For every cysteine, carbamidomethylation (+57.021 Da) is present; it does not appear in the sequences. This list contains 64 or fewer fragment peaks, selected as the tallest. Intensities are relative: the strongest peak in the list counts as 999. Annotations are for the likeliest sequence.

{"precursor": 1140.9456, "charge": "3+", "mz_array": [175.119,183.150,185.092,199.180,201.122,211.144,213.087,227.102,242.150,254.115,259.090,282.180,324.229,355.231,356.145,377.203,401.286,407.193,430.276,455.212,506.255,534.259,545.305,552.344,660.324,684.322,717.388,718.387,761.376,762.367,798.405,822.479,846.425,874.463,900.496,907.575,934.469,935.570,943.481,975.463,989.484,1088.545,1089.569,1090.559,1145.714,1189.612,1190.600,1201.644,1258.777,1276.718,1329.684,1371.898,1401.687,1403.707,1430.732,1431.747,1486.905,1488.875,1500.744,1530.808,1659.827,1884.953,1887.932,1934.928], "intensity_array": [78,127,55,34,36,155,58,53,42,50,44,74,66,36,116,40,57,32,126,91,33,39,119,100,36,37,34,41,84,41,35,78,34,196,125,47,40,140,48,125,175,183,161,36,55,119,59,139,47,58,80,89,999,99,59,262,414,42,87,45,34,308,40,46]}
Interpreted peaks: y13+ = 1401.687 | b13+ = 1486.905 | y8+ = 874.463 | y10+ = 1088.545 | y9+ = 989.484 | PL internal = 211.144 | b8+ = 935.570 | PL-CO internal = 183.150 | y4+ = 430.276 | y11+ = 1189.612 | y5+ = 545.305 | b12+ = 1371.898 | y14+ = 1500.744 | y7+ = 761.376 | b7+ = 822.479 | y1+ = 175.119 | LPL internal = 324.229 | DP internal = 213.087 | PS internal = 185.092 | b10+ = 1145.714 | b11+ = 1258.777 | a8+ = 907.575 | y18+ = 1934.928 | PSSYV internal = 534.259 | TV internal = 201.122 | y6+ = 660.324
Top hit: LERPLVNLPLLLDPSSYVPDTVDLTDDALAR (confidence 99%)
Modified residues: none
Theoretical neutral mass: 3419.8188 Da
Matched intensity: 57%
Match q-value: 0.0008
Source protein: 4'-phosphopantetheine phosphatase (Pank4, A0A8C2M1V8)
Location: 415-445
Order not shown by the fragments: L1-N7, P9-L10, P14-Y17, P19-D20, A28-A30

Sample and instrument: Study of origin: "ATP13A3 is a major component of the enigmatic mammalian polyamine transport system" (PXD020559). The sample material stems from Cricetulus griseus. Sample details: strain: CHO cells; material: cells; extract: membrane fraction. Proteins were digested with trypsin. The peptides were measured on Q Exactive HF. These are deconvoluted peaks, so an ion of higher charge, the precursor included, can appear at its 1+ m/z.